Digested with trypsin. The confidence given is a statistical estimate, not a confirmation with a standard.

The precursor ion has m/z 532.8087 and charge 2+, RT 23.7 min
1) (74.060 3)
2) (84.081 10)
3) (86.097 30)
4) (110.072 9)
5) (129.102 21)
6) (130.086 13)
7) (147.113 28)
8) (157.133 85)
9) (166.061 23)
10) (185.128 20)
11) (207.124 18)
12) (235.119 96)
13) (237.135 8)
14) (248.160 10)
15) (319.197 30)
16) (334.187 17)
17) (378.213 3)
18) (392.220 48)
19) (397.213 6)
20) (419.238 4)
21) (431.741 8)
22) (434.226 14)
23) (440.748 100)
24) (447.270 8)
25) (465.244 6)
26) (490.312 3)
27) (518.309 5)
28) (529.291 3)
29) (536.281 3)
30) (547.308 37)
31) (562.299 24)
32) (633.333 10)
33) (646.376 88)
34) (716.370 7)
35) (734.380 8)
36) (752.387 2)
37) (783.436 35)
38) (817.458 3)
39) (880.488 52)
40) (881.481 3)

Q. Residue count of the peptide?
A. 10 residues in total.

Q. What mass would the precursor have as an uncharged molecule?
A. 1063.603 Da; that is (m/z − 1.00728) times 2.

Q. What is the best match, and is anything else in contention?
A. ALPHVIDATK (very strong)

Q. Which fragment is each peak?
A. y1+ at 147.11; y2+ at 248.16; y3+ at 319.20; y4+ at 434.23; y5+ at 547.31; y6+ at 646.38; y7+ at 783.44; y7++ at 392.22; y8+ at 880.49; y8++ at 440.75; b2+ at 185.13; b4+ at 419.24; b5+ at 518.31; b8+ at 817.46; y1-H2O+ at 129.10; y1-NH3+ at 130.09; y8-H2O++ at 431.74; a2+ at 157.13; a5+ at 490.31; PH-CO internal at 207.12; PH internal at 235.12; HV internal at 237.14; PHV internal at 334.19; LPHV internal at 447.27; HVID internal at 465.24; PHVID internal at 562.30; PHVIDA internal at 633.33; imm T at 74.06; imm K-NH3 at 84.08; imm L/I at 86.10; imm H at 110.07

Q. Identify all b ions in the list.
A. b2, b4, b5 and b8.

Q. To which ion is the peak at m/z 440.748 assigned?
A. What appears at m/z 440.748 is y8++, namely the last 8 residues (PHVIDATK), charge 2+.

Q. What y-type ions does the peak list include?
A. y1, y2, y3, y4, y5, y6, y7 and y8.